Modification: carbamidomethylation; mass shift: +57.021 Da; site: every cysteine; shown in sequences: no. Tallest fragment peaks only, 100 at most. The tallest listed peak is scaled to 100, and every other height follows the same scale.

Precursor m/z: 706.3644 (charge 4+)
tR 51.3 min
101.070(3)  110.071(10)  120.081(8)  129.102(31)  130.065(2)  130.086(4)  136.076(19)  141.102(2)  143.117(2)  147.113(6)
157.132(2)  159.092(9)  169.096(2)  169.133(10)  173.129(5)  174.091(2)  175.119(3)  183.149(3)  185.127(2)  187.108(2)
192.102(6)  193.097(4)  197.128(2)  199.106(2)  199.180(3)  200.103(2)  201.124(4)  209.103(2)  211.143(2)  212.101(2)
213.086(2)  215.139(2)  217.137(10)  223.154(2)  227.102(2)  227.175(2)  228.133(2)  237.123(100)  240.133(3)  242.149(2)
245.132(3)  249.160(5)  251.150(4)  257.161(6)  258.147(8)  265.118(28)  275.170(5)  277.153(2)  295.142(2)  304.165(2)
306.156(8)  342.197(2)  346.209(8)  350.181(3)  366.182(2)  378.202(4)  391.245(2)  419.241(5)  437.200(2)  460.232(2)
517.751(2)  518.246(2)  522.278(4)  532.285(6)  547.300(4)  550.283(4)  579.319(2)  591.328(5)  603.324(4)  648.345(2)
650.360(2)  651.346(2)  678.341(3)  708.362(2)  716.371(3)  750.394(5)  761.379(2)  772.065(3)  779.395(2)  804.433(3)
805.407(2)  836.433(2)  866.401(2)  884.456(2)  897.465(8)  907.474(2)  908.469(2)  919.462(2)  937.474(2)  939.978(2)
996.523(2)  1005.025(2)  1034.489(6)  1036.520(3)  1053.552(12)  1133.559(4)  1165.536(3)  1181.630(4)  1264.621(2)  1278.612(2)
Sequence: TYIMPAHLQTGVDDVKGVFFAWAQK - 99%
Molecular formula: C132H196N32O35S | Monoisotopic mass: 2821.4262 Da | Cleavages seen: 15 of 24 | Neutral mass: 2821.428 Da | Residues whose order the peaks leave open: T1-Y2, P5-H7, L8-Q9, T10-V15
Fragment annotation: 101.070 [imm. Q], 110.071 [imm. H], 120.081 [imm. F], 129.102 [y(1)-H2O], 130.086 [y(1)-NH3], 136.076 [imm. Y], 141.102 [int PA-CO], 147.113 [y(1)], 159.092 [imm. W], 169.096 [int PA], 200.103 [int AQ], 209.103 [int AH], 217.137 [int IM-CO], 223.154 [int HL-CO], 237.123 [a(2)], 242.149 [int LQ], 245.132 [int IM], 249.160 [int YI-CO], 251.150 [int HL], 257.161 [y(2)-H2O], 258.147 [y(2)-NH3], 265.118 [b(2)], 275.170 [y(2)], 277.153 [int YI], 295.142 [int FF], 304.165 [int GVF], 306.156 [int PAH], 346.209 [y(3)], 366.182 [int FFA], 378.202 [b(3)], 419.241 [int PAHL], 532.285 [y(4)], 547.300 [int PAHLQ], 591.328 [y(10)²⁺], 603.324 [y(5)], 648.345 [int PAHLQT], 750.394 [y(6)], 772.065 [y(21)³⁺], 884.456 [y(16)²⁺], 897.465 [y(7)], 939.978 [y(17)-NH3²⁺], 996.523 [y(8)], 1005.025 [y(18)²⁺], 1036.520 [y(9)-NH3], 1053.552 [y(9)], 1181.630 [y(10)]

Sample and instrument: Recorded for this sample: run type: standard. Tandem mass spectra were obtained by HCD. Origin: chemical peptide synthesis.